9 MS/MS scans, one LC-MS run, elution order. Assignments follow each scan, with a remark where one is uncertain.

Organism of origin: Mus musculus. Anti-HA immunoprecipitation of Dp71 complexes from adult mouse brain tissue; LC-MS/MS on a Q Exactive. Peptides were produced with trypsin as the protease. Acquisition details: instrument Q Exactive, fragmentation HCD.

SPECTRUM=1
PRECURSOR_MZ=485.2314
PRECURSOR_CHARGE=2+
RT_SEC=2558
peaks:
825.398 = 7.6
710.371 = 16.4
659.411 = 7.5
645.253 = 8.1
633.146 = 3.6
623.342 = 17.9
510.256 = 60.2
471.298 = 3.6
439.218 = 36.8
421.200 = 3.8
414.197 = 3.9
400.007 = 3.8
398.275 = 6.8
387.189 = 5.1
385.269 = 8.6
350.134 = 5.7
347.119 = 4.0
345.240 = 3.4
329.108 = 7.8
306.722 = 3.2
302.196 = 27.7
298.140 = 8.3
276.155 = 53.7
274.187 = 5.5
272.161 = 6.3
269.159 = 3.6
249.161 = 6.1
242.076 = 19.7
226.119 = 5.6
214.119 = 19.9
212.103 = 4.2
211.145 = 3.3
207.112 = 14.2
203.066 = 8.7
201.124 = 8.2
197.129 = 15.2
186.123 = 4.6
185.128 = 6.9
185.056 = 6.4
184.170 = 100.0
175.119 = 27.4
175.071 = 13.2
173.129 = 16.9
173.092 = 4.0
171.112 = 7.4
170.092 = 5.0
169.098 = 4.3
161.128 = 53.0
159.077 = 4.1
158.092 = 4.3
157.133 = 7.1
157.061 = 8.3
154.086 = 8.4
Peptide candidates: no confident match

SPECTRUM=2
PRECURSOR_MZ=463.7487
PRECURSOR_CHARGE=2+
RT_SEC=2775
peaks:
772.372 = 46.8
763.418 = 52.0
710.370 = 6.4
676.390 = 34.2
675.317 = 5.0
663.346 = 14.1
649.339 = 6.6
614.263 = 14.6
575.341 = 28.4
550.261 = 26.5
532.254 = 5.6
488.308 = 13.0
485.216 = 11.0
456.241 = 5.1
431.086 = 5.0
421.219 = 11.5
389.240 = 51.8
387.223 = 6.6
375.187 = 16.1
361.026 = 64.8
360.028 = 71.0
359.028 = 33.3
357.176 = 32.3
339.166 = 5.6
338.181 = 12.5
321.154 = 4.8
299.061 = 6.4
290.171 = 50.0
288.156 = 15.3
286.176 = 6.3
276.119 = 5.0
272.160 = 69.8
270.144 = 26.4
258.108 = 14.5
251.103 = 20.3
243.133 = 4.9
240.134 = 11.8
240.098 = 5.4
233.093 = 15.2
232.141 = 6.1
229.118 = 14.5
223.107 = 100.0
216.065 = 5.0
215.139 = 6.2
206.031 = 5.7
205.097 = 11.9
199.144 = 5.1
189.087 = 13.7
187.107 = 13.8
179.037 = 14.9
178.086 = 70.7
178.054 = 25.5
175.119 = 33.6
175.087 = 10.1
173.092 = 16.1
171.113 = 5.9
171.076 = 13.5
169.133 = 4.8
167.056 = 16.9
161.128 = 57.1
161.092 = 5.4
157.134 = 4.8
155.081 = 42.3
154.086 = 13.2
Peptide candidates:
  YSTSVVE[+14.0157]K | 60%
  YSTSVVEK[+14.0157] | 25%
The site of the modification is ambiguous.
Fragment annotation for the first candidate: a2 (223.107), y2-H2O (272.160), y7 (763.418), y3 (389.240), y2 (290.171), y6 (676.390), y5 (575.341), internal TSV-H2O (270.144), b2 (251.103), internal STSV (375.187), internal TSV (288.156), b2-H2O (233.093), internal STS-H2O (258.108), y4 (488.308), internal TSVV (387.223), internal SVV (286.176), internal STS (276.119)

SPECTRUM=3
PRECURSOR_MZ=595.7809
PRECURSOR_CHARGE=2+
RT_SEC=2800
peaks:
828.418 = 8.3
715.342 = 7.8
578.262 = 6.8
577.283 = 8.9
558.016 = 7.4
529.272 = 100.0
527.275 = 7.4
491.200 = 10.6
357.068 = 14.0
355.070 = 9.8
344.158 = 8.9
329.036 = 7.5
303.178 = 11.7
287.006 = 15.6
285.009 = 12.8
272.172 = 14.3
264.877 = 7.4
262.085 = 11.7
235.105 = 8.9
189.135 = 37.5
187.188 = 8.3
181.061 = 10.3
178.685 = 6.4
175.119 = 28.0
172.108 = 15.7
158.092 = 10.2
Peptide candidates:
  NM[+15.9949]TLADPE[+14.0157]NR | 60%
  NM[+15.9949]TLADPENR[+14.0157] | 25%
The site of the modification is ambiguous.
Fragment annotation for the first candidate: y4 (529.272), y1 (175.119), b2 (262.085), y1-NH3 (158.092), y7 (828.418), y6 (715.342)

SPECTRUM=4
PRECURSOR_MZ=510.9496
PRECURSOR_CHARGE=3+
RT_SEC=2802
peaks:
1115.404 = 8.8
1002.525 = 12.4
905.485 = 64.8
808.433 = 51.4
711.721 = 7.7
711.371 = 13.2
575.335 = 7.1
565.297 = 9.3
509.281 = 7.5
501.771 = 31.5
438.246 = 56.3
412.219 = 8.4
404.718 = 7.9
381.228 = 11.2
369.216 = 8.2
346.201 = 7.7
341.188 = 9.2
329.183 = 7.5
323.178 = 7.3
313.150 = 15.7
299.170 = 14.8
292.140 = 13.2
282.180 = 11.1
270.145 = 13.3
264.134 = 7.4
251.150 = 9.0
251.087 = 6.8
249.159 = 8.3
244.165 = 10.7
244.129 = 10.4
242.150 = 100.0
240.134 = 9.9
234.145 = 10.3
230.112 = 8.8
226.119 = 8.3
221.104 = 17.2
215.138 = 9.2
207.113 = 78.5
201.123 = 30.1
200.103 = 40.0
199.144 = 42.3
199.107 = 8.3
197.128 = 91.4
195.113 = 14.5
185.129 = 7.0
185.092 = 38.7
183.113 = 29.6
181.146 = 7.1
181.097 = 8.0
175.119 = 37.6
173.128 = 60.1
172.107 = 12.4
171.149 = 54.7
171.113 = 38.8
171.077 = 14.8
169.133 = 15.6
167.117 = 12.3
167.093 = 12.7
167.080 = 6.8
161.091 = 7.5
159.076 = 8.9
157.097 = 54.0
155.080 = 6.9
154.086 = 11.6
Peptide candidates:
  AAVVTSPPPTTAPH[+57.0215]K | 70%
Fragment annotation: b3 (242.150), y8 (905.485), y3 (438.246), y7 (808.433), y9 2+ (501.771), internal TAP (270.145), y6 (711.371), y9 (1002.525), internal PPPTTA (565.297), y2 (341.188), y7 2+ (404.718), y4 (509.281)

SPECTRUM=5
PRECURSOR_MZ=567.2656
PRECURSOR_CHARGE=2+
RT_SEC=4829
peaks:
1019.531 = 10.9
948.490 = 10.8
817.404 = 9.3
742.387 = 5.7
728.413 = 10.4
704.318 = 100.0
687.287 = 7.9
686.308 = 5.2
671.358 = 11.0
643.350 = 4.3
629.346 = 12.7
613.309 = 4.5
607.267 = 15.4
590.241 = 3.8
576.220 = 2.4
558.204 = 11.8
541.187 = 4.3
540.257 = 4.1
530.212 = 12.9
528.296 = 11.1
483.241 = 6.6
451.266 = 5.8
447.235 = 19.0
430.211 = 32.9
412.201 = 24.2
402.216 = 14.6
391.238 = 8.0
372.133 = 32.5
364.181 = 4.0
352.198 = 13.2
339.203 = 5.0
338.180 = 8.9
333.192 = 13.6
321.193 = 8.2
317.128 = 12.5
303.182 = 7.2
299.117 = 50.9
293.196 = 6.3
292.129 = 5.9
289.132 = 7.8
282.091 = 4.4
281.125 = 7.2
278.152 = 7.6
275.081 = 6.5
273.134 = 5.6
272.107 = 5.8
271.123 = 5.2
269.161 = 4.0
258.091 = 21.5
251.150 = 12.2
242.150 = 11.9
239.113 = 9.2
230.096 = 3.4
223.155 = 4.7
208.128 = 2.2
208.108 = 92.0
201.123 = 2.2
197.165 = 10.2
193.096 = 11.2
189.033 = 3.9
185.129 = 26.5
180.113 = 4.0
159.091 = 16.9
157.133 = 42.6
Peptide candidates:
  [+27.9949]-C[+57.0215]KIPC[+57.0215]NWK | 85%
Chemical formula: C49H76N14O13S2 | Error: +0.8 ppm | Matched intensity: 41%
Fragment annotation: y5 (704.318), b2-H2O (299.117), b3 (430.211), internal PC[+57.0215]N (372.133), b3-H2O (412.201), y3 (447.235), imm W (159.091), y4 (607.267), a3 (402.216), y2 (333.192), b2 (317.128), y6 (817.404), a2 (289.132), b1 (189.033), y4-NH3 (590.241)

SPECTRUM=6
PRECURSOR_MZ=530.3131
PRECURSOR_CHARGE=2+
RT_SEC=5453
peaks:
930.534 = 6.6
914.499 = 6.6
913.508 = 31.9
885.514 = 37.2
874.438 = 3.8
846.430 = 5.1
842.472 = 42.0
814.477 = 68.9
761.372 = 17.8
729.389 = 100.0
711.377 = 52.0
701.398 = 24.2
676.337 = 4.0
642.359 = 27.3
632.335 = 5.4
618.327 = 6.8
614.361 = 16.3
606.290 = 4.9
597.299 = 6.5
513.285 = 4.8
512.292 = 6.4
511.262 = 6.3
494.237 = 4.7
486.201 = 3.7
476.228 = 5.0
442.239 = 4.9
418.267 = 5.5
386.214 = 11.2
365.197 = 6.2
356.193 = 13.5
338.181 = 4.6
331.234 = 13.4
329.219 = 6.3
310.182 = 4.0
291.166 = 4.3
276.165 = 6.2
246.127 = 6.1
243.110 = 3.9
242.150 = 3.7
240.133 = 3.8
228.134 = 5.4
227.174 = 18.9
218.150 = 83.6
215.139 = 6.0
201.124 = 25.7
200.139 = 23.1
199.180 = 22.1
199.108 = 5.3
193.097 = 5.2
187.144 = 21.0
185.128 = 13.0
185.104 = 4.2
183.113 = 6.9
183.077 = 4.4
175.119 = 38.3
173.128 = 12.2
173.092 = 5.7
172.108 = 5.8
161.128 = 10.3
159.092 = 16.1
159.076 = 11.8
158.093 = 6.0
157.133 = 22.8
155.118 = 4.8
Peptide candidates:
  [+27.9949]-RGLSSLSLAK | 65%
  RGLS[+27.9949]SLSLAK | 10%
The site of the modification is ambiguous.
Fragment annotation for the first candidate: b7 (729.389), y2 (218.150), a8 (814.477), b7-H2O (711.377), b8 (842.472), a9 (885.514), b9 (913.508), b6 (642.359), y2-NH3 (201.124), a7 (701.398), y2-H2O (200.139), internal LA-CO (157.133), a6 (614.361), b7-H2O 2+ (356.193), y3 (331.234), internal LA (185.128), b5-H2O (511.262), b7 2+ (365.197), y4 (418.267), b4 (442.239), b3-NH3 (338.181), b1 (185.104)

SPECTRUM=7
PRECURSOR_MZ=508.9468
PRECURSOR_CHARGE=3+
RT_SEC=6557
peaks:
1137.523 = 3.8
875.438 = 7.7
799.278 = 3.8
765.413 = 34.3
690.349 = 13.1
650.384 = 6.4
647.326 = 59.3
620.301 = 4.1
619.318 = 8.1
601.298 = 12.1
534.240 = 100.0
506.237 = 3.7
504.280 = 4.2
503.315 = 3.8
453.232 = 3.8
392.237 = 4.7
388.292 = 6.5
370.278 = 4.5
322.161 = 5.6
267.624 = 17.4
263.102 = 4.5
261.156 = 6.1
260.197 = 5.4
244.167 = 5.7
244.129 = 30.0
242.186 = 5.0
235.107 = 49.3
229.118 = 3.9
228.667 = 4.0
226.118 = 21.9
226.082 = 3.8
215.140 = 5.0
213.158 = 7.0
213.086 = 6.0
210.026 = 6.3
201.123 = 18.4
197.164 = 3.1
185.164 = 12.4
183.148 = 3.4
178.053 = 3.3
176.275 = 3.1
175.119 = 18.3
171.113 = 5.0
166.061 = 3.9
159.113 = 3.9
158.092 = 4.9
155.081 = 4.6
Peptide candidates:
  [+27.9949]-HRPDLIDFDKLK | 85%
Chemical formula: C69H109N19O20 | Error: +5.9 ppm | Matched intensity: 68%
Fragment annotation: b4 (534.240), b5 (647.326), internal DF-CO (235.107), y6 (765.413), internal DK (244.129), internal DL-CO (201.123), b4 2+ (267.624), b7 (875.438), y3 (388.292), y5 (650.384), internal PD (213.086), b2 (322.161), y2 (260.197), y2-H2O (242.186), y3-H2O (370.278), internal DF (263.102), internal FDKL (504.280), b1 (166.061), internal DL (229.118), b9 (1137.523), y4 (503.315)

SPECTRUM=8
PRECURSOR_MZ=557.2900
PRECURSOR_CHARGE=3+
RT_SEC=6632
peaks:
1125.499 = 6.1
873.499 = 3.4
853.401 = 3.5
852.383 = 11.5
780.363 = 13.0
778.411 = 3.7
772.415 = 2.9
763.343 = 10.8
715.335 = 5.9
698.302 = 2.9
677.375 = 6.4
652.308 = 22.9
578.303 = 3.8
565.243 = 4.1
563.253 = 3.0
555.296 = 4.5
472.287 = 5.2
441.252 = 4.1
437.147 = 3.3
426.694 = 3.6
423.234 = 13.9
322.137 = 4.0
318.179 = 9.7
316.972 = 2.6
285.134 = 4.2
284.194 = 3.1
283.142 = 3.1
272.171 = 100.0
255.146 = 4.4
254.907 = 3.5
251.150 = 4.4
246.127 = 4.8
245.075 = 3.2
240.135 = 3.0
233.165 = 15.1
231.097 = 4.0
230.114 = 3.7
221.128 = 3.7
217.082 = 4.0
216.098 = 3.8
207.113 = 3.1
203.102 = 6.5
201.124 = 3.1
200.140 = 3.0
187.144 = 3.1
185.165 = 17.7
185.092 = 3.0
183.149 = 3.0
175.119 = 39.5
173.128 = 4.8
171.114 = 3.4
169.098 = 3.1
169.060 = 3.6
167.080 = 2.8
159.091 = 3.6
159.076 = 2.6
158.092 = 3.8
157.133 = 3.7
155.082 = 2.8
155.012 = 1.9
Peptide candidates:
  LGIFIC[+57.0215]LHC[+57.0215]SGVHR picked at isotope +1 | 99%
Chemical formula: C73H117N23O18S2 | Matched intensity: 20%
Fragment annotation: y1 (175.119), y7 (852.383), y9 (1125.499), y6 (715.335), y5 (555.296), y1-NH3 (158.092), y7 2+ (426.694), b2 (171.114), b3 (284.194), y9 2+ (563.253), y6-NH3 (698.302)

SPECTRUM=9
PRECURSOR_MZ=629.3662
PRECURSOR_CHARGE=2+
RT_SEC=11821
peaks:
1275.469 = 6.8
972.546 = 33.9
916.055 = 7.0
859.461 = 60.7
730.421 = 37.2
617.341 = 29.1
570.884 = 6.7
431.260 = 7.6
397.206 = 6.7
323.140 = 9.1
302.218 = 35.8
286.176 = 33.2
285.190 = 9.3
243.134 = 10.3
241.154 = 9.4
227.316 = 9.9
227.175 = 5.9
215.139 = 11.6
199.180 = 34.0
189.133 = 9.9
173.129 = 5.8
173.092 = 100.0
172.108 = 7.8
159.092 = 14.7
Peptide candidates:
  TALLELWELR[+14.0157] | 90%
Chemical formula: C59H96N14O16 | Error: +4.0 ppm | Matched intensity: 88%
Fragment annotation: b2 (173.092), y6 (859.461), y5 (730.421), y2 (302.218), internal LL-CO (199.180), y7 (972.546), b3 (286.176), y4 (617.341), imm W (159.092), internal LE-CO (215.139), internal LE (243.134), y1 (189.133), y2-NH3 (285.190), y1-NH3 (172.108), y3 (431.260), internal LL (227.175)